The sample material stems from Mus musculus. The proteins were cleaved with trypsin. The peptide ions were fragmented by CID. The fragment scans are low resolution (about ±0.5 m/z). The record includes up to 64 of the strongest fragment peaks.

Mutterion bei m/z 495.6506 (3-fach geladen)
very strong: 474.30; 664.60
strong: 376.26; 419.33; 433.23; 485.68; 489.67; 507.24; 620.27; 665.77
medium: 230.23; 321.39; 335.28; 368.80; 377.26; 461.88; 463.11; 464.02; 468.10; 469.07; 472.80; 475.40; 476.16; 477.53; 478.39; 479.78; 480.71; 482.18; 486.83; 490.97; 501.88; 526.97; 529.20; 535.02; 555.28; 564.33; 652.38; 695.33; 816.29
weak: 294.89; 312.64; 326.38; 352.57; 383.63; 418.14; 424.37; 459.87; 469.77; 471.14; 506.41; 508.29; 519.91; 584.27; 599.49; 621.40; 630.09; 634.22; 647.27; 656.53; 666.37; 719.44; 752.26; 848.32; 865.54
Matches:
* (+229.16)-RVPSPVLMK(+229.16) (prob. 0.99)
Share of listed intensity explained: 28% | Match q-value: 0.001 | From protein: RRP12-like protein (Rrp12, Q6P5B0) | Protein positions: 177-185 | Organism: Mus musculus
Fragment annotation: y2 = 507.24, y1 = 376.26, b6^2 = 433.23, y3 = 620.27, b8^2 = 555.28, b4^2 = 335.28, y5 = 816.29, y1 M+1 = 377.26, b3-H2O = 564.33, b5^2 = 383.63, y4 = 719.44, b6-H2O^2 = 424.37, y2 M+1 = 508.29, b6 = 865.54, y3 M+1 = 621.40, b4-H2O^2 = 326.38